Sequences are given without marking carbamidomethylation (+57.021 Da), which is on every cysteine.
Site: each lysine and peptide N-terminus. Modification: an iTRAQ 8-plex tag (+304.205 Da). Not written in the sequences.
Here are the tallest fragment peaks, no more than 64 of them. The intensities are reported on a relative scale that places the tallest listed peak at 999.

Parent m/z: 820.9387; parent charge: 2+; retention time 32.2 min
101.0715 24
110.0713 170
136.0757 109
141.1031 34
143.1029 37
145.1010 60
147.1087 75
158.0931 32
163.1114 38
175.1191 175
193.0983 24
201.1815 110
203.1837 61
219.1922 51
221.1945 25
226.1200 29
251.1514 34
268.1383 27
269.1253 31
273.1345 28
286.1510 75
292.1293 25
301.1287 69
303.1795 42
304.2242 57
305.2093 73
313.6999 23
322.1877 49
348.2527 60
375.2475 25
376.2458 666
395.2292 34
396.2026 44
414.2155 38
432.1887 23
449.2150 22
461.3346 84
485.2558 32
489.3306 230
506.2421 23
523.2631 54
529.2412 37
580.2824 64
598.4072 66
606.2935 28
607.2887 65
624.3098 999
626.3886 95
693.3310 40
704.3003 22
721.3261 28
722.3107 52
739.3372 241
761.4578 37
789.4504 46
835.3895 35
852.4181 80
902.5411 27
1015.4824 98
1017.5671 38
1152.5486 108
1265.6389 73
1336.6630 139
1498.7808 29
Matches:
* AIHYLN(+0.98)TGYQR, probability 0.99
Modifications: deamidation on N6
Monoisotopic mass: 1639.8625 Da
Precursor error: +0.2 ppm
Matched intensity: 77%
Observed mass: 1639.863 Da
Order taken from the database: G8-Y9
What each peak is: 175.12 y1, 303.18 y2, 523.26 y4, 624.31 y5, 739.34 y6, 852.42 y7, 1015.48 y8, 1152.55 y9, 1265.64 y10, 376.25 b1, 489.33 b2, 626.39 b3, 789.45 b4, 902.54 b5, 1017.57 b6, 158.09 y1-NH3, 286.15 y2-NH3, 449.22 y3-NH3, 506.24 y4-NH3, 606.29 y5-H2O, 607.29 y5-NH3, 721.33 y6-H2O, 722.31 y6-NH3, 835.39 y7-NH3, 348.25 a1, 461.33 a2, 598.41 a3, 761.46 a4, 251.15 internal-IH, 273.13 internal-HY-CO, 292.13 internal-YQ, 301.13 internal-HY, 414.22 internal-IHY, 529.24 internal-HYLN(+0.98), 101.07 immonium Q, 110.07 immonium H, 136.08 immonium Y

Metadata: Source organism: Capra hircus. The sample: strain: Anhui white goat; material: ovary; itraq mix: prepubertal and pubertal ovaries. Enzyme: trypsin. Instrument: Q Exactive HF.